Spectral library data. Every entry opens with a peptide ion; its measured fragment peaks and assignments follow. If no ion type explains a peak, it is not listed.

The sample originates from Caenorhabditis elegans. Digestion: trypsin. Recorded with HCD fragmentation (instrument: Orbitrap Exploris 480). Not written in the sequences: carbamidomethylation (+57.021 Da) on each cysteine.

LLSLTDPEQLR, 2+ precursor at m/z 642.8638
173.127	26% int. LS-CO
175.118	11% y1
199.179	87% a2
201.122	16% int. LS
213.086	4% int. DP
227.174	40% b2
288.201	5% y2
296.195	25% b3-H2O
302.169	5% int. SLT
314.204	22% b3
321.680	7% y5++
355.161	4% int. PEQ
416.260	6% y3
520.768	11% y9-H2O++
625.327	6% y5-NH3
757.379	30% y6
858.427	62% y7
971.509	21% y8
1040.536	7% y9-H2O
1058.543	100% y9
1171.631	4% y10
ID confidence: 99%

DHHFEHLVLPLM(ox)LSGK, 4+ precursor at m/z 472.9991
120.080	59% imm F
129.102	44% y1-H2O
130.085	19% y1-NH3
147.113	42% y1
187.108	19% y2-NH3
204.133	34% y2
253.092	19% b2
291.164	44% y3
381.214	11% y7++
402.162	44% b6++
404.248	27% y4
458.705	76% b7++
487.288	17% y9++
508.239	100% b8++
551.282	37% y5
564.782	54% b9++
803.317	13% b6
ID confidence: 99%